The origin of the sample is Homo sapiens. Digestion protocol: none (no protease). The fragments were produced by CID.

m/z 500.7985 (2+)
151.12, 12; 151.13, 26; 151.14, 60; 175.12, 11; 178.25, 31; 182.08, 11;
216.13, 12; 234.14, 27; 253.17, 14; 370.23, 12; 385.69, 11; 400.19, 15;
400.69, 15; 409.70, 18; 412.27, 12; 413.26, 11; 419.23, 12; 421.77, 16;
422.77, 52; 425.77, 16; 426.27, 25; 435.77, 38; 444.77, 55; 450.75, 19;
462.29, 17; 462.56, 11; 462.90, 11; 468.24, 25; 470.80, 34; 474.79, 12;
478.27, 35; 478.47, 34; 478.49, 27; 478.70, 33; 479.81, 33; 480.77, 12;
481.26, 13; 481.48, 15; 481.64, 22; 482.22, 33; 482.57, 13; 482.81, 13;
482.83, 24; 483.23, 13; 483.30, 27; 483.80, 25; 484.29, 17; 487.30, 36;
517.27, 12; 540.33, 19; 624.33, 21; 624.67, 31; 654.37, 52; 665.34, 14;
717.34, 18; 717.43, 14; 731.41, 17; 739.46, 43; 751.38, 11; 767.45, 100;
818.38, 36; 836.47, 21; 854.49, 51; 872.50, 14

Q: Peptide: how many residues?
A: 9 residues long.

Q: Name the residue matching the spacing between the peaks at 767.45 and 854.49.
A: The interval measures 87.04 and matches serine (S), residue mass 87.03.

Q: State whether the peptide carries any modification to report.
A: No, none.

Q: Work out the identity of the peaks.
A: 234.14 y_2 +SK; 731.41 y_7; 412.27 b_4; 540.33 b_5 +Q; 654.37 b_6 +N; 767.45 b_7 +I; 854.49 b_8 +S; 216.13 y_2-H2O; 253.17 b_2-NH3; 836.47 b_8-H2O; 419.23 b_8-NH3++; 739.46 a_7

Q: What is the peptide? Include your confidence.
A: IRAAQNISK
Est. probability: 99%